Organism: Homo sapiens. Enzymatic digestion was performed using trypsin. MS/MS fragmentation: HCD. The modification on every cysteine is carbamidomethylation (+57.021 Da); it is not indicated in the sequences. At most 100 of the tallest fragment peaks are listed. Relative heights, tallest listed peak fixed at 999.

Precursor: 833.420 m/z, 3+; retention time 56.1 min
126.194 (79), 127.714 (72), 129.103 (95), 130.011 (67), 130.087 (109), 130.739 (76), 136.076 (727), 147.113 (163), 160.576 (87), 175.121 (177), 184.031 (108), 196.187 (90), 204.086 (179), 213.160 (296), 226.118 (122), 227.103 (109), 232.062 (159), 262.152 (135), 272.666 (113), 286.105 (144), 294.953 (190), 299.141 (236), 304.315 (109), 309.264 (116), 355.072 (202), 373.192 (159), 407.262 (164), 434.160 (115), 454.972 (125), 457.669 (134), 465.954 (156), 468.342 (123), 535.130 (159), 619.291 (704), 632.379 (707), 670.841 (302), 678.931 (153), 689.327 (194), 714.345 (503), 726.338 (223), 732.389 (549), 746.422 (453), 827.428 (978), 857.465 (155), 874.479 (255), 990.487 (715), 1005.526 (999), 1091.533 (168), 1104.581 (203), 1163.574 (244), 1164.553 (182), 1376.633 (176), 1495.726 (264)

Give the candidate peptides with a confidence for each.
(+42.01)-IRGESELYTSDTVMQNPQFIK - confident

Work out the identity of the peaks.
1005.526 = y8; 827.428 = b7; 136.076 = imm. Y; 990.487 = b8; 632.379 = y5; 714.345 = b6; 746.422 = y6; 874.479 = y7; 1104.581 = y9; 1376.633 = b12-H2O; 1091.533 = b9; 407.262 = y3; 147.113 = y1; 857.465 = y7-NH3; 226.118 = internal PQ; 130.087 = y1-NH3; 129.103 = y1-H2O